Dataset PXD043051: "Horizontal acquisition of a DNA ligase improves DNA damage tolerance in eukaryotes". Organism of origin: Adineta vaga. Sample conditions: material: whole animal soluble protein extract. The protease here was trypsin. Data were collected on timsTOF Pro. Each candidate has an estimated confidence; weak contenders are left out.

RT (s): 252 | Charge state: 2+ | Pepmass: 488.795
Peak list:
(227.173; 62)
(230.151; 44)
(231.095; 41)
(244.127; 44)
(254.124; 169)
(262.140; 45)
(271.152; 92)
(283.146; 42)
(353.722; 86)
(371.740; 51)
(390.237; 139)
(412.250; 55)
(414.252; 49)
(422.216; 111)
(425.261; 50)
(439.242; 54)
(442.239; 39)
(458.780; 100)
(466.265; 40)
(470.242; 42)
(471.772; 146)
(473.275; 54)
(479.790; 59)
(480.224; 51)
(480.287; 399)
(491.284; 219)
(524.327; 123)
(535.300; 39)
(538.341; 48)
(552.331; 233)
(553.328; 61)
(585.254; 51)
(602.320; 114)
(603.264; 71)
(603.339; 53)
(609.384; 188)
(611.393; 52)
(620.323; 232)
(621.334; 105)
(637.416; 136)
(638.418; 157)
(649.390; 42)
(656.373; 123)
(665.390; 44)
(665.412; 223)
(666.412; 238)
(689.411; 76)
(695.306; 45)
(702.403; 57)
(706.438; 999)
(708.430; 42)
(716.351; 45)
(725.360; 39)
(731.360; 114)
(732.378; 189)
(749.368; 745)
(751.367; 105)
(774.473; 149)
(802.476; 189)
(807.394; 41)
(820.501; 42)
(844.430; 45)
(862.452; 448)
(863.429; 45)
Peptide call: NRPALLHR 99%
Modifications: none
Chemical formula: C42H73N17O10
Calculated mass: 975.5726 Da
Explained intensity: 41%
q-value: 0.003
Cleavage: one end was not made by the enzyme
Order not fixed by the main ion series: N1-R2
Fragment annotation: 254.124: b2-NH3 | 271.152: b2 | 353.722: y6++ | 422.216: b4-NH3 | 425.261: y3 | 439.242: b4 | 479.790: precursor-H2O++ | 480.287: precursor-NH3++ | 535.300: b5-NH3 | 552.331: b5 | 609.384: y5 | 637.416: a6 | 665.412: b6 | 689.411: y6-NH3 | 706.438: y6 | 774.473: a7 | 802.476: b7